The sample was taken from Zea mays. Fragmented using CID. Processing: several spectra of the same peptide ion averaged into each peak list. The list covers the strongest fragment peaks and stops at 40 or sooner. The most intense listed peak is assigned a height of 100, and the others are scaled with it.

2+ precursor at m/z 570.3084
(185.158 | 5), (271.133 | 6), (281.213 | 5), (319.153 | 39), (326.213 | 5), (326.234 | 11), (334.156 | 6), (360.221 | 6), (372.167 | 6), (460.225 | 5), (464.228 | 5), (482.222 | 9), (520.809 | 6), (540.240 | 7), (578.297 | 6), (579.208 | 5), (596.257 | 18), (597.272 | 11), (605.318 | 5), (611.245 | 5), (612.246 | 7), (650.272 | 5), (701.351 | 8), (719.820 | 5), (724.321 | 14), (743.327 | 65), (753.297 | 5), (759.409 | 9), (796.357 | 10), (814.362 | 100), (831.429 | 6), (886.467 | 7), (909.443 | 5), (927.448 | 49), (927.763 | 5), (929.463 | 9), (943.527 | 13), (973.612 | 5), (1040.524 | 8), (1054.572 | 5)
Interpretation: VLIAFGGYN(+0.98)GK (0.99)
Elemental formula: C54H82N12O15; Backbone bonds with an ion: 7 of 10; Residues the ladder does not order: N9-K11
Matched peaks:
319.153,y3
482.222,y4
596.257,y6
743.327,y7
372.167,y7++
814.362,y8
927.448,y9
464.228,y9++
1040.524,y10
326.234,b3
185.158,a2